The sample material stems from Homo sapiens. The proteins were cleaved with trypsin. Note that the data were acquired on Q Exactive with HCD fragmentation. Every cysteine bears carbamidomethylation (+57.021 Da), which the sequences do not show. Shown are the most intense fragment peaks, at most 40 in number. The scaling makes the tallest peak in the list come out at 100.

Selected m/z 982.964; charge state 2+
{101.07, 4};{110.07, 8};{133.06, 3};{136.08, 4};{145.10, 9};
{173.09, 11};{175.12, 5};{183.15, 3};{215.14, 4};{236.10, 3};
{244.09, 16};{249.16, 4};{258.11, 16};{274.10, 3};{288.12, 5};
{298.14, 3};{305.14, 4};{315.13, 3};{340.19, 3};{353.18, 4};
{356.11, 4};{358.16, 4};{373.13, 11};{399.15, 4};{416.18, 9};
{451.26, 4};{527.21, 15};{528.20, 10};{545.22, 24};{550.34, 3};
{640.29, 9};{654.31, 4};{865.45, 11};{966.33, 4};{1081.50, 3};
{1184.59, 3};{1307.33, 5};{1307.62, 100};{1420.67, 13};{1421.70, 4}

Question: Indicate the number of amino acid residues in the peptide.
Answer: 16 residues.

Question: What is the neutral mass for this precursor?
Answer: Mass (neutral) 1963.913 Da, computed as (m/z − 1.00728) × 2.

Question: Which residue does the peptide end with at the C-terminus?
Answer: R, arginine.

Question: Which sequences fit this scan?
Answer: TADQEIPETDWEVYLR
Probability correct: 99%

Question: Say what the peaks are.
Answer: 101.07 is imm. Q | 136.08 is imm. Y | 145.10 is a2 | 173.09 is b2 | 175.12 is y1 | 244.09 is internal DQ | 258.11 is internal QE | 288.12 is b3 | 315.13 is internal ADQ | 340.19 is internal EIP | 373.13 is internal DQE | 399.15 is b4-NH3 | 416.18 is b4 | 451.26 is y3 | 527.21 is b5-H2O | 528.20 is b5-NH3 | 545.22 is b5 | 550.34 is y4 | 640.29 is b6-H2O | 654.31 is y10^2+ | 865.45 is y6 | 1307.62 is y10

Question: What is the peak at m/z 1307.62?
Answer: The signal at m/z 1307.62 corresponds to y10, namely the last 10 residues (PETDWEVYLR), charge 1+.

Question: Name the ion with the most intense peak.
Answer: The ion y10 gives the peak at m/z 1307.62; it corresponds to the last 10 residues (PETDWEVYLR), charge 1+.

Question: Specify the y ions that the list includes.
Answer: y1, y3, y4, y6 and y10.